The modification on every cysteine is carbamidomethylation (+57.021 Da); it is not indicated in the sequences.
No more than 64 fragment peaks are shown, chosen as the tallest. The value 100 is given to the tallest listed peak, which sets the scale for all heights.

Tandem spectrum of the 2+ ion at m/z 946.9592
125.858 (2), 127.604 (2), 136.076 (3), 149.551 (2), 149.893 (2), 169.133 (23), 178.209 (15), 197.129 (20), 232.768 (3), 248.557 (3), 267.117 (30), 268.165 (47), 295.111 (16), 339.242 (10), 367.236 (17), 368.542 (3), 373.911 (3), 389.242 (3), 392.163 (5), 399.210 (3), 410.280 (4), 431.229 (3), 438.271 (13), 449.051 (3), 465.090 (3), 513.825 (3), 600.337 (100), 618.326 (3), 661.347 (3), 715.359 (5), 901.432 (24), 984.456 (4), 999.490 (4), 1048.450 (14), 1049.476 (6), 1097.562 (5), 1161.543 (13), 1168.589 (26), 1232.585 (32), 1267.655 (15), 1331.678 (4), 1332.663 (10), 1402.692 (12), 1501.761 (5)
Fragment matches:
| m/z | ion |
|---|---|
| 389.242 | y3 +LEK |
| 600.337 | y5 +PN |
| 715.359 | y6 +D |
| 901.432 | y8 +GE |
| 1048.450 | y9 +M(+15.99) |
| 1161.543 | y10 +I |
| 1232.585 | y11 +A |
| 1331.678 | y12 +V |
| 1402.692 | y13 +A |
| 1501.761 | y14 +V |
| 295.111 | b2 +MY |
| 392.163 | b3 +P |
| 661.347 | b6 +VAV |
| 1168.589 | y11-CH4SO |
| 1267.655 | y12-CH4SO |
| 267.117 | a2 |
| 169.133 | internal-PV-CO |
| 197.129 | internal-PV |
| 268.165 | internal-PVA |
| 367.236 | internal-PVAV |
| 431.229 | internal-YPVA |
| 438.271 | internal-PVAVA |
| 136.076 | immonium Y |
Candidate: MYPVAVAIM(+15.99)GEDPNLEK, 0.99
PTMs: oxidation on M9; Formula: C83H133N19O27S2; Calculated monoisotopic mass: 1891.9060 Da; Share of listed intensity explained: 83%; Bonds covered: 11 of 16; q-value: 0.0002

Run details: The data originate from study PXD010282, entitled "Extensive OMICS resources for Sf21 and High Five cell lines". The study's record names Spodoptera frugiperda and Trichoplusia ni. Sample conditions: strain: High Five; material: cells; extract: tryptic peptides, high pH reversed-phase prefractionated; method: MaxQuant Andromeda peak list, HCD FTMS. Digestion protease: trypsin. Where isotope peaks gave a fragment's charge, it was converted to its singly charged m/z.